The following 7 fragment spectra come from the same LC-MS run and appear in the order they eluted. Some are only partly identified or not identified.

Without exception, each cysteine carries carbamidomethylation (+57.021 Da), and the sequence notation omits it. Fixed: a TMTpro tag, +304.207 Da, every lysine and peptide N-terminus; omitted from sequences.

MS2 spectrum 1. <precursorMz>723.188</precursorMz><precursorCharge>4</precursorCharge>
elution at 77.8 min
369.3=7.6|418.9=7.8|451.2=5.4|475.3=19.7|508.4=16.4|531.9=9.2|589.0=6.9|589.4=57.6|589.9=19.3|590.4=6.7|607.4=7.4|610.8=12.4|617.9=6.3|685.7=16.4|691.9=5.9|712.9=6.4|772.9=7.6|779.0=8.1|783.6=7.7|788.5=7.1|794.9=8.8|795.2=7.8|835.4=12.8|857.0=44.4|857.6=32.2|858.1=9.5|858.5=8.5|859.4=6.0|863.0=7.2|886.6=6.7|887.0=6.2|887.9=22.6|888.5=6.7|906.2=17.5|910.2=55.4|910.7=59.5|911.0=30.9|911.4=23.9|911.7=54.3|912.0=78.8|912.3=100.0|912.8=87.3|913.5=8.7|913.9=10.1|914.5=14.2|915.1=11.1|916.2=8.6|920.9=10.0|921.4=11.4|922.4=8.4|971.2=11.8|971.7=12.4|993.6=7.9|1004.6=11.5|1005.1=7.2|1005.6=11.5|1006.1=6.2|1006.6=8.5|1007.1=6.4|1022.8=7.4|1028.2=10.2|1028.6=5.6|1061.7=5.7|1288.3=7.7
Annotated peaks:
| m/z | ion |
|---|---|
| 451.2 | y1 |
| 508.4 | y2 |
| 607.4 | y3 |
| 835.4 | y5 |
| 1061.7 | y7 |
| 779.0 | y11 2+ |
| 857.0 | y13 2+ |
| 914.5 | y14 2+ |
| 971.2 | y15 2+ |
| 369.3 | b1 2+ |
| 475.3 | b3 2+ |
| 617.9 | b6 2+ |
| 788.5 | b9 2+ |
| 794.9 | b16 3+ |
| 589.4 | y3-H2O or b5 2+ |
Interpretation: KVLLDGVQNPRPEDLVGK
Confidence: almost certain, 99%
Matched intensity: 21%
Neutral mass: 2888.723 Da

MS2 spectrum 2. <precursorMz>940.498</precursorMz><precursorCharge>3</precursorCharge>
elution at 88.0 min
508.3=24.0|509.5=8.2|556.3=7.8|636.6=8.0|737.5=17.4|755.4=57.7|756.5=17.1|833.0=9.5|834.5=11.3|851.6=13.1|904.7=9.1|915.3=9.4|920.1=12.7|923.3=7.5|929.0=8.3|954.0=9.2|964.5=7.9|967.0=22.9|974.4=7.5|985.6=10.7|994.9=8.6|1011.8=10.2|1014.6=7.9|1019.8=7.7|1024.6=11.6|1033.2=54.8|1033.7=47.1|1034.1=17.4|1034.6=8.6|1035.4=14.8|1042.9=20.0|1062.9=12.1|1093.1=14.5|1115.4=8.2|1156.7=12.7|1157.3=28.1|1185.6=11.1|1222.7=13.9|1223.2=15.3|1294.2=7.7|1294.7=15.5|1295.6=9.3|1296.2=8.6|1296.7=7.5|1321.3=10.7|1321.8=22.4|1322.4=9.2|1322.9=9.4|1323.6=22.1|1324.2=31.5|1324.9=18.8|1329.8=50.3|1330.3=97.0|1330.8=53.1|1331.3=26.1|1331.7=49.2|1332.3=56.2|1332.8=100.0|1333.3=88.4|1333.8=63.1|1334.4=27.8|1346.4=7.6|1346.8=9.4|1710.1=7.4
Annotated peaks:
| m/z | ion |
|---|---|
| 508.3 | y2 |
| 636.6 | y3 |
| 737.5 | y4 |
| 851.6 | y5 |
| 1014.6 | y6 |
| 1033.2 | y15 2+ |
| 1222.7 | y18 2+ |
| 755.4 | b4 |
| 556.3 | b7 2+ |
| 1156.7 | b17 2+ |
| 834.5 | y5-NH3 |
| 509.5 | y2 iso1 |
| 756.5 | b4 iso1 |
Interpretation: AYTDLSRPYSLFSYNTQGK
Confidence: highly likely, 90%
Matched intensity: 18%
Neutral mass: 2818.472 Da

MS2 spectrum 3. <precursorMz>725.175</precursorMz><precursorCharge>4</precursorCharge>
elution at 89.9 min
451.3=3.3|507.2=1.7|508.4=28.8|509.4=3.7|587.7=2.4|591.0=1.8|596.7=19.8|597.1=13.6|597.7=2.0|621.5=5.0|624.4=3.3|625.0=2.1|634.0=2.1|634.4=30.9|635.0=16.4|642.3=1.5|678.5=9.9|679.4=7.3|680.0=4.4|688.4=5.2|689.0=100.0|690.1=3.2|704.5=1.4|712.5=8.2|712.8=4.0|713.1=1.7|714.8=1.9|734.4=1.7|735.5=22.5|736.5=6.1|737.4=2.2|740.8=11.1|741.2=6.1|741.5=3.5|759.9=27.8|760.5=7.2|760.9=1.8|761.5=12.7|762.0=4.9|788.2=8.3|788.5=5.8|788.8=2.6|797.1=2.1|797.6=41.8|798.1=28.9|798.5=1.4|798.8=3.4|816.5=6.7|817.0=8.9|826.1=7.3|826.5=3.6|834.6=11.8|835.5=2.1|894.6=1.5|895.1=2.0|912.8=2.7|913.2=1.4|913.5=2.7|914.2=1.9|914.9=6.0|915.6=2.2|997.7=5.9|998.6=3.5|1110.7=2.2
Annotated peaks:
| m/z | ion |
|---|---|
| 451.3 | y1 |
| 508.4 | y2 |
| 621.5 | y3 |
| 678.5 | y4 |
| 735.5 | y5 |
| 834.6 | y6 |
| 997.7 | y7 |
| 624.4 | y9 2+ |
| 689.0 | y10 2+ |
| 761.5 | b8 2+ |
| 826.1 | b9 2+ |
| 596.7 | b10 3+ |
| 634.4 | b11 3+ |
| 740.8 | b14 3+ |
| 759.9 | b15 3+ |
| 797.6 | b16 3+ |
| 509.4 | y2 iso1 |
| 736.5 | y5 iso1 |
| 835.5 | y6 iso1 |
| 998.6 | y7 iso1 |
Interpretation: AEWLAVKDEHLYVGGLGK
Confidence: almost certain, 99%
Matched intensity: 64%
Neutral mass: 2896.671 Da

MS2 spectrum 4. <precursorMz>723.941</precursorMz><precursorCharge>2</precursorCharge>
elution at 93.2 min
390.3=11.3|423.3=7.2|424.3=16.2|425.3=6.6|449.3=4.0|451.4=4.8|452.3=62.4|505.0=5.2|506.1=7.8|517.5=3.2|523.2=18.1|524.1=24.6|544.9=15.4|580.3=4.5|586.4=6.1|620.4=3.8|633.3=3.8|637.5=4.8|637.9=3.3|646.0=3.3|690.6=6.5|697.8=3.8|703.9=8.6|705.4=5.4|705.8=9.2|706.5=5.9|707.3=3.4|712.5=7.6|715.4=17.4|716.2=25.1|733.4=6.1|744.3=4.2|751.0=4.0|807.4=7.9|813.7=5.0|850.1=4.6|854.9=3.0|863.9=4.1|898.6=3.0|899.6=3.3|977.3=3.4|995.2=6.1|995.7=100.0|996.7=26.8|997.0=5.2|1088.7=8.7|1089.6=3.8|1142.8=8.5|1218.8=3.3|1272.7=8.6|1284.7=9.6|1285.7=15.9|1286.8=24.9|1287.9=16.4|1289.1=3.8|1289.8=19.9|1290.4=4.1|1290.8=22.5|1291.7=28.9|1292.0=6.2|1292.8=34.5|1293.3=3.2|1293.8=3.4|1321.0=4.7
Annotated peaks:
| m/z | ion |
|---|---|
| 586.4 | y5 |
| 898.6 | y8 |
| 995.7 | y9 |
| 452.3 | b1 |
| 620.4 | b3 |
| 733.4 | b4 |
| 1088.7 | b7 |
| 1272.7 | b9 |
| 1142.8 | b8-NH3 |
| 424.3 | a1 |
| 705.4 | a4 |
| 996.7 | y9 iso1 |
| 1089.6 | b7 iso1 |
Interpretation: FPALQNLALR
Confidence: almost certain, 99%
Matched intensity: 36%
Neutral mass: 1445.867 Da

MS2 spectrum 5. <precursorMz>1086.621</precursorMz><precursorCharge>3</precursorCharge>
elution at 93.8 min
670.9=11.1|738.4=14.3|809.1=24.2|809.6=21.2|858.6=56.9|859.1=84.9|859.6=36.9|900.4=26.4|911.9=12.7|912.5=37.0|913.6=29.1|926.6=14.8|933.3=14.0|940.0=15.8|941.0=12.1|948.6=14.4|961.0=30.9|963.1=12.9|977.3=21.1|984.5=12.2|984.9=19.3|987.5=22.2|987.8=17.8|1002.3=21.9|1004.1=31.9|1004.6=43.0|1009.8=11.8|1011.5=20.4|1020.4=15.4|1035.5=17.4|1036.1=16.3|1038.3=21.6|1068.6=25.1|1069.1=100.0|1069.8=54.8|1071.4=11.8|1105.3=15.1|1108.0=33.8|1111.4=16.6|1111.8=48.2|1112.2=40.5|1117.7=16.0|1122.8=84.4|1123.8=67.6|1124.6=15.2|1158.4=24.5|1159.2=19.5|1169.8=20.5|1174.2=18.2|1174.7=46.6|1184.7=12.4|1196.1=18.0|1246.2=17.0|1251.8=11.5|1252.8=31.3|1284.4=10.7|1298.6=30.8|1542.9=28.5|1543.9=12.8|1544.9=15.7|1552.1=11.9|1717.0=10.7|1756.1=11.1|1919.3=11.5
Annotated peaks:
| m/z | ion |
|---|---|
| 912.5 | y8 |
| 1122.8 | y10 |
| 1251.8 | y11 |
| 1542.9 | y13 |
| 1105.3 | y18 2+ |
| 670.9 | b6 2+ |
| 809.1 | b8 2+ |
| 858.6 | b9 2+ |
| 1004.6 | b11 2+ |
| 1068.6 | b12 2+ |
| 1123.8 | y10 iso1 |
| 1543.9 | y13 iso1 |
Interpretation: KLAQQYYLVYQEPIPTAQLVQR
Confidence: highly likely, 90%
Matched intensity: 25%
Neutral mass: 3256.841 Da

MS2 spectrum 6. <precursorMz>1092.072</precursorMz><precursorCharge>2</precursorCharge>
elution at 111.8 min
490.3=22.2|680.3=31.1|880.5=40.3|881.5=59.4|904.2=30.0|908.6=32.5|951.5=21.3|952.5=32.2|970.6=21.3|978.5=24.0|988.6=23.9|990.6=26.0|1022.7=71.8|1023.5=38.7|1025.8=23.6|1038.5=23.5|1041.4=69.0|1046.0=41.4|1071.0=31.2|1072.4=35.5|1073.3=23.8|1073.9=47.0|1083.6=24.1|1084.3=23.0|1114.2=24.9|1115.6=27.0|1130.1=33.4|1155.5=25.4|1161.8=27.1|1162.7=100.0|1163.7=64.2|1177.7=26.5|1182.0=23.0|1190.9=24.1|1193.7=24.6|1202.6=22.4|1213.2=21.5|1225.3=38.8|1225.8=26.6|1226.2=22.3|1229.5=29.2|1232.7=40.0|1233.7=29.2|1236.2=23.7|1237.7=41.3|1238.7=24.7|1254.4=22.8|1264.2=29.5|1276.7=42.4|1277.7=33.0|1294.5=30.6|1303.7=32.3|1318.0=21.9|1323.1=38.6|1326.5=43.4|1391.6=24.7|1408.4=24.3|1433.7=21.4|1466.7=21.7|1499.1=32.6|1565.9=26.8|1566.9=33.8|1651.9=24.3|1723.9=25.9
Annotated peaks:
| m/z | ion |
|---|---|
| 680.3 | y5 |
| 880.5 | y7 |
| 951.5 | y8 |
| 1161.8 | y10 |
| 490.3 | b2 |
| 908.6 | b6 |
| 1022.7 | b7 |
| 1232.7 | b9 |
| 1303.7 | b10 |
| 1023.5 | b7 iso1 |
| 1233.7 | b9 iso1 |
Interpretation: GQETSTNPIASIFAWTR
Confidence: highly likely, 90%
Matched intensity: 19%
Neutral mass: 2182.129 Da

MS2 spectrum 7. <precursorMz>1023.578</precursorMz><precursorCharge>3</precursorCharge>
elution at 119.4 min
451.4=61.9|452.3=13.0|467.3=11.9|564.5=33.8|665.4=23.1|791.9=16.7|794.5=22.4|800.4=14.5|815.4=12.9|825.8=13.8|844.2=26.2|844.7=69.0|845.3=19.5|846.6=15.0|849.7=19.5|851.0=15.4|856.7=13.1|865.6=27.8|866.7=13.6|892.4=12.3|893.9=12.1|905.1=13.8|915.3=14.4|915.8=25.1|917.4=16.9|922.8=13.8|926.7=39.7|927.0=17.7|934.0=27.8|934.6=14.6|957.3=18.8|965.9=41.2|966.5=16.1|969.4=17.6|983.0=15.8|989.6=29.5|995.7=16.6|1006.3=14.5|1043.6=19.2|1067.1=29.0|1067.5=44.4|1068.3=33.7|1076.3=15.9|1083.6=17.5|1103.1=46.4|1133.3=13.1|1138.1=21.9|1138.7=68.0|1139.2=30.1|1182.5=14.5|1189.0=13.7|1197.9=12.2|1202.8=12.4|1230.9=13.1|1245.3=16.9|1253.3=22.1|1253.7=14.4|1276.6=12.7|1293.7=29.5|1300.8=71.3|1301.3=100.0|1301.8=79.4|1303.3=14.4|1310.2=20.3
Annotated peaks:
| m/z | ion |
|---|---|
| 451.4 | y1 |
| 564.5 | y2 |
| 665.4 | y3 |
| 794.5 | y4 |
| 865.6 | y5 |
| 1067.5 | b17 2+ |
| 1138.1 | b19 2+ |
| 1202.8 | b20 2+ |
| 1253.3 | b21 2+ |
| 989.6 | y7-H2O |
| 1300.8 | b22-H2O 2+ |
| 452.3 | y1 iso1 |
| 866.7 | y5 iso1 |
Interpretation: IAIIVDDIIDDVDSFLAAAETLK
Confidence: about even, 60%
Competing matches: something else (about even, 40%)
Neutral mass: 3067.712 Da

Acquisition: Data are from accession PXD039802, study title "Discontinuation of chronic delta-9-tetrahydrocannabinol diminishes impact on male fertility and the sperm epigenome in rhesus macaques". Derived from Macaca mulatta. The peptides result from digestion with trypsin. The spectra were recorded on Orbitrap Fusion. Fragment masses are of low resolution, good to about 0.5 m/z.